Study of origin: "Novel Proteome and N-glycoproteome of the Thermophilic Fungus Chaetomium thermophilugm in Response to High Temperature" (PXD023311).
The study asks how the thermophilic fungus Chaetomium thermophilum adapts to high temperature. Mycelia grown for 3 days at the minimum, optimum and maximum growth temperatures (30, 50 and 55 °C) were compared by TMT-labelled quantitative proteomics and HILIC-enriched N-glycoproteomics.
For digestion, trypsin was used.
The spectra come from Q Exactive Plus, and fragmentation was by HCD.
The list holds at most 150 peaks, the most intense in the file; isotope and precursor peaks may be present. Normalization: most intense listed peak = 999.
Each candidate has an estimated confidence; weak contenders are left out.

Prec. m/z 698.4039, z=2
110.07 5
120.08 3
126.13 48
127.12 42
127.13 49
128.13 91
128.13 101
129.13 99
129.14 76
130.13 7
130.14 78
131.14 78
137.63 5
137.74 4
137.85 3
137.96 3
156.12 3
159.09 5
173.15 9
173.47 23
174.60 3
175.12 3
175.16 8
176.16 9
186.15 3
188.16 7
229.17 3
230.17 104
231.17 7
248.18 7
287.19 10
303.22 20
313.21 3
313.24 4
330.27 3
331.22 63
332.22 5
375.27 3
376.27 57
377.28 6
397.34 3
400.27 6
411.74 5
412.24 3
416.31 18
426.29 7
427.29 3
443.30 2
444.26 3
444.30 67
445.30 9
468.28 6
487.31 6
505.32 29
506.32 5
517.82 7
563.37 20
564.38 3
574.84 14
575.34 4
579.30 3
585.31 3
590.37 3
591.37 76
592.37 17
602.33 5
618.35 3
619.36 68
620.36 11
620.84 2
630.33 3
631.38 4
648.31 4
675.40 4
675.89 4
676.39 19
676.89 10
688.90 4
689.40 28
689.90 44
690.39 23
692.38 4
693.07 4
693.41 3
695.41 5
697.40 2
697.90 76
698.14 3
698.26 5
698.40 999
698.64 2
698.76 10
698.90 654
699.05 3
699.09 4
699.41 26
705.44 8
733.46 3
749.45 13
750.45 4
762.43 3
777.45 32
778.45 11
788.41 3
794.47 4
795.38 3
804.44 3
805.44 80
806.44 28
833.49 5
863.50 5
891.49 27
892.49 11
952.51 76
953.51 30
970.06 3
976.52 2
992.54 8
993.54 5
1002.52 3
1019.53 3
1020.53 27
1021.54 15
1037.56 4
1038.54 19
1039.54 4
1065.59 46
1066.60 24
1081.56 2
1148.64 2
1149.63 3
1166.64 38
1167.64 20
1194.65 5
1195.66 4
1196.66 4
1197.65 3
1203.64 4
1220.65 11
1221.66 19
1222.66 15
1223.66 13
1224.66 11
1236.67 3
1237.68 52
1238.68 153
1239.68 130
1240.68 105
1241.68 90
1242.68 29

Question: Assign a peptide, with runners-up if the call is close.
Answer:
1) (+229.16)-TLFWNEK(+229.16) (99%)

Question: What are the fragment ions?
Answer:
prec^2 698.40
prec^2+i 698.90
whole tag 230.17
tag reporter 128.13
tag reporter 129.13
tag reporter 128.13
y4 805.44
tag reporter 130.14
tag reporter 131.14
tag reporter 129.14
b3 591.37
y5 952.51
y3 619.36
b2 444.30
b1 331.22
y1 376.27
tag reporter 127.13
tag reporter 126.13
y6 1065.59
prec-NH3^2 689.90
tag reporter 127.12
b4 777.45
y5+i 953.51
y2 505.32
y4+i 806.44
prec-H2O^2 689.40
b6 1020.53
b5 891.49
prec^2+2i 699.41
y6+i 1066.60
prec-NH3^2+i 690.39
a3 563.37
a1 303.22
a2 416.31
b3+i 592.37
b6+i 1021.54
a4 749.45
b4+i 778.45
y3+i 620.36
b5+i 892.49
b2+i 445.30
a6 992.54
b2-H2O 426.29
tag reporter 130.13
whole tag+i 231.17
y1+i 377.28
y2-H2O 487.31
y2+i 506.32
y3-NH3 602.33
a6+i 993.54
imm. W 159.09
a5 863.50
b1+i 332.22
a4+i 750.45
y4-NH3 788.41
a3+i 564.38
imm. F 120.08
b6-H2O 1002.52
b2-H2O+i 427.29